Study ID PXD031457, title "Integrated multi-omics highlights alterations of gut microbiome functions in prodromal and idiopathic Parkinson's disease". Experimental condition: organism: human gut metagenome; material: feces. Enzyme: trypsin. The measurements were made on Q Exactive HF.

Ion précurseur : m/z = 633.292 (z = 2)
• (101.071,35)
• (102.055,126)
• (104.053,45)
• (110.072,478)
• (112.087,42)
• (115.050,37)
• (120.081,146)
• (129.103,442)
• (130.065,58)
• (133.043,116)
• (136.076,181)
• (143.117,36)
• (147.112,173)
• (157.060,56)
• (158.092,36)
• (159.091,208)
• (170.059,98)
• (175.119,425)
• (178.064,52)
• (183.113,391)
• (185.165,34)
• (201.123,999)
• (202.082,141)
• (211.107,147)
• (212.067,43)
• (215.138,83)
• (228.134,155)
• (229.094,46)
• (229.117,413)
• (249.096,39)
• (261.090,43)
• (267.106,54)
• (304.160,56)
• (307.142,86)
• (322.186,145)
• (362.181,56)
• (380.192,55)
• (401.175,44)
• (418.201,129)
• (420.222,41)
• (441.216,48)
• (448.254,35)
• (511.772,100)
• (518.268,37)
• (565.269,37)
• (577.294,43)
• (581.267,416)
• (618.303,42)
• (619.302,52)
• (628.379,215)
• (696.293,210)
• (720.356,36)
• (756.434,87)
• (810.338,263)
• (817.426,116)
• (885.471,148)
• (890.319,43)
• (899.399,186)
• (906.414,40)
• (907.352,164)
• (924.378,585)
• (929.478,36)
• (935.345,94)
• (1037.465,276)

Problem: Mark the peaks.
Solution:
* 175.119 = y1 +R
* 304.160 = y2 +E
* 418.201 = y3 +N
* 581.267 = y4 +Y
* 696.293 = y5 +D
* 810.338 = y6 +N
* 924.378 = y7 +N
* 1037.465 = y8 +I
* 229.117 = b2 +EV
* 158.092 = y1-NH3
* 401.175 = y3-NH3
* 907.352 = y7-NH3
* 211.107 = b2-H2O
* 102.055 = a1
* 201.123 = a2
* 228.134 = internal-IN
* 229.094 = internal-NN
* 112.087 = imm. R-NH3
* 136.076 = imm. Y

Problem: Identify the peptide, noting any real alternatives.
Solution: EVINNDYNER
Certainty: almost certain, 99%